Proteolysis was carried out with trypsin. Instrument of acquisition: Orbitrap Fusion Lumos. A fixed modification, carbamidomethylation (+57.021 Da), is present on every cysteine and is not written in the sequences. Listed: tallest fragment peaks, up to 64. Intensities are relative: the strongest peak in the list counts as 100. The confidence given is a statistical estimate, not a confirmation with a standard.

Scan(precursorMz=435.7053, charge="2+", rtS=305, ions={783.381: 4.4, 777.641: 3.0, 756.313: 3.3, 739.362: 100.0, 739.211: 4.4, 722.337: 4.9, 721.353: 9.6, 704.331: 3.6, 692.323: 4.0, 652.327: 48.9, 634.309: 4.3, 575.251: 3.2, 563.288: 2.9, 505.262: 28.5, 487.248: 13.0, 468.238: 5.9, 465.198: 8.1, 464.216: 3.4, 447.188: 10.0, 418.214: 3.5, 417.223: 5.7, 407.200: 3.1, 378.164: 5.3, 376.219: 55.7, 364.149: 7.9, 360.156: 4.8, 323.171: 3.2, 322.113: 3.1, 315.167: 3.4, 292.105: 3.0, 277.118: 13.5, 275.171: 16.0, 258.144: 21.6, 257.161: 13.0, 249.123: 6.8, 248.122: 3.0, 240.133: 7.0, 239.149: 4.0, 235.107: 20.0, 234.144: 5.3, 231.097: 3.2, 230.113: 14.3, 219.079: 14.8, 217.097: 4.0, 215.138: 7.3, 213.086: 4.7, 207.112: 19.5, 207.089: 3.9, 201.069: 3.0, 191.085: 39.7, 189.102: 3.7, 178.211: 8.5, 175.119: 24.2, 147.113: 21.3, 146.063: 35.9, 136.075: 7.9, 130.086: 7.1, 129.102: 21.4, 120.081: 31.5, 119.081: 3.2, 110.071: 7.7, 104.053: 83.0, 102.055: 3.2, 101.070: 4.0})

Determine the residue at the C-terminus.
K, lysine.

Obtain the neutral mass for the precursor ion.
M = (m/z − 1.00728) × 2 = 869.396 Da.

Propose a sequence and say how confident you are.
MSFETQK
P(correct): 0.99

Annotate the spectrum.
  101.070 Imm-Q
  102.055 Imm-E
  104.053 Imm-M
  120.081 Imm-F
  129.102 y1-H2O+
  130.086 y1-NH3+
  147.113 y1+
  191.085 a2+
  201.069 b2-H2O+
  207.112 internal SF-CO
  213.086 internal ET-H2O
  217.097 internal SF-H2O
  219.079 b2+
  230.113 internal TQ
  231.097 internal ET
  235.107 internal SF
  249.123 internal FE-CO
  257.161 y2-H2O+
  258.144 y2-NH3+
  275.171 y2+
  277.118 internal FE
  360.156 internal FET-H2O
  364.149 internal SFE
  376.219 y3+
  378.164 internal FET
  465.198 internal SFET
  487.248 y4-H2O+
  505.262 y4+
  652.327 y5+
  721.353 y6-H2O+
  722.337 y6-NH3+
  739.362 y6+

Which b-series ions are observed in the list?
b2.